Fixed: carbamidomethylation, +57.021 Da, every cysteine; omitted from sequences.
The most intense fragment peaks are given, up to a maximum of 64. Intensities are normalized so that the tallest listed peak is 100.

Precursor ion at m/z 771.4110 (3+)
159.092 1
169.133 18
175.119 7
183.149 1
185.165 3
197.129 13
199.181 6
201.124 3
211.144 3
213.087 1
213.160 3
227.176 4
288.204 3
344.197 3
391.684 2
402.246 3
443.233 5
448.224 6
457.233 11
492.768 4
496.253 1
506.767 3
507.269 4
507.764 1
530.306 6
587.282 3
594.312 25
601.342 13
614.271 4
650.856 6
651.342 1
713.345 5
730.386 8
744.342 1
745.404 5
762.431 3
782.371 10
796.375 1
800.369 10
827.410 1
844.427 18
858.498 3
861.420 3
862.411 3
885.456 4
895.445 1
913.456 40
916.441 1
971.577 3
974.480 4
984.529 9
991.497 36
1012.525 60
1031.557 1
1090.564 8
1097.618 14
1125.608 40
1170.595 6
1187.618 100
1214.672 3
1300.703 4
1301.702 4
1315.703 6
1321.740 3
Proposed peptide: MNRPDVSIVIPVFNEAQNLR
Confidence in the match: 99%
Modifications: none | Elemental formula: C101H166N30O30S | Theoretical neutral mass: 2311.2107 Da | Mass error: +0.2 ppm | Bond coverage: 15 of 19 | Source protein: Glycosyltransferase family 2 protein (F7D13_16300, A0ABX6EKZ2) | Location: 1-20 | Observed mass: 2311.211 Da | Order taken from the database: M1-D5
Interpreted peaks: [(169.13, "internal-PV-CO"), (175.12, "y1"), (183.15, "internal-IP-CO"), (185.17, "internal-IV-CO"), (197.13, "internal-PV"), (201.12, "internal-SI"), (211.14, "internal-IP"), (213.09, "internal-PD"), (213.16, "internal-IV"), (288.20, "y2"), (344.20, "internal-PVF"), (391.68, "b7-H2O++"), (402.25, "y3"), (448.22, "b8-H2O++"), (457.23, "b8++"), (496.25, "y8++"), (506.77, "b9++"), (507.27, "b9++ 13C"), (530.31, "y4"), (587.28, "internal-PVFNE"), (594.31, "y10++"), (601.34, "y5"), (614.27, "b5"), (650.86, "y11++"), (713.35, "b6"), (730.39, "y6"), (800.37, "b7"), (844.43, "y7"), (885.46, "a8"), (895.45, "b8-H2O"), (913.46, "b8"), (984.53, "a9"), (991.50, "y8"), (1012.53, "b9"), (1090.56, "y9"), (1097.62, "a10"), (1125.61, "b10"), (1170.60, "y10-NH3"), (1187.62, "y10"), (1300.70, "y11"), (1301.70, "y11 13C"), (1321.74, "b12")]

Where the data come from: Organism of origin: Methylocystis hydrogenophila. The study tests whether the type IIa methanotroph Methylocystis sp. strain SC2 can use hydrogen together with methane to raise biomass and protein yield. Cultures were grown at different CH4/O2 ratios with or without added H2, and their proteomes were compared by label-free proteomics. Sample details: strain: SC2; material: cells. Protein cleavage by trypsin. Spectrometer: Q Exactive.